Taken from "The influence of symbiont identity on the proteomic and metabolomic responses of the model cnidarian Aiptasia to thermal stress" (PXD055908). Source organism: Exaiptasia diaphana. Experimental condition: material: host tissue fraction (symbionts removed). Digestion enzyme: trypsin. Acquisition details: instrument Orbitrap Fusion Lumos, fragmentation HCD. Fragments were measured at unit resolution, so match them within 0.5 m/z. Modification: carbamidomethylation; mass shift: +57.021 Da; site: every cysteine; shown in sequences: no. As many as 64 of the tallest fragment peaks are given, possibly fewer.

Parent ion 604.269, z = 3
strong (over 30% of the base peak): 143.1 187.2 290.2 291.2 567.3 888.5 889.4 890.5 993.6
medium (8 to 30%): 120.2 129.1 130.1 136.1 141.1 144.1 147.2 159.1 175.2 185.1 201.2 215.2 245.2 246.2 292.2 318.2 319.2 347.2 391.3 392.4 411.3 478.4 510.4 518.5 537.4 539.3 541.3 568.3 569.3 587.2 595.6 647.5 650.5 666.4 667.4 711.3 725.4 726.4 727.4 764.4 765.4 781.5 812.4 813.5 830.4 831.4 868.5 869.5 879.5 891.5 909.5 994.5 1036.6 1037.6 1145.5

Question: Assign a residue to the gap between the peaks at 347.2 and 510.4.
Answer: Spacing 163.2 -> tyrosine (Y), residue mass 163.1.

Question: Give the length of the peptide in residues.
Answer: Residues: 16.

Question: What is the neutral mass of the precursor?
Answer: Neutral mass: 1809.785 Da; formula: (m/z − 1.00728) × 3.

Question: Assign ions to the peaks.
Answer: y1 +R (175.2); y2 +D (290.2); y3 +G (347.2); y4 +Y (510.4); y5 +G (567.3); y6 +V (666.4); y7 +D (781.5); y7²⁺ (391.3); y8 +S (868.5); b7 (830.4); b10 +ISD (1145.5); y7-NH3 (764.4); b7-H2O (812.4); a1 (120.2); Imm-Y (136.1); y5 13C (568.3); y6 13C (667.4); b7-H2O 13C (813.5); b7 13C (831.4); y8 13C (869.5)

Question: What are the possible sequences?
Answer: M(ox)EDHSLTISDVGYGDR
Estimated confidence: near certain, 99%
Other possibilities: none in contention

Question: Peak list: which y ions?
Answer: y1, y2, y3, y4, y5, y6, y7 and y8.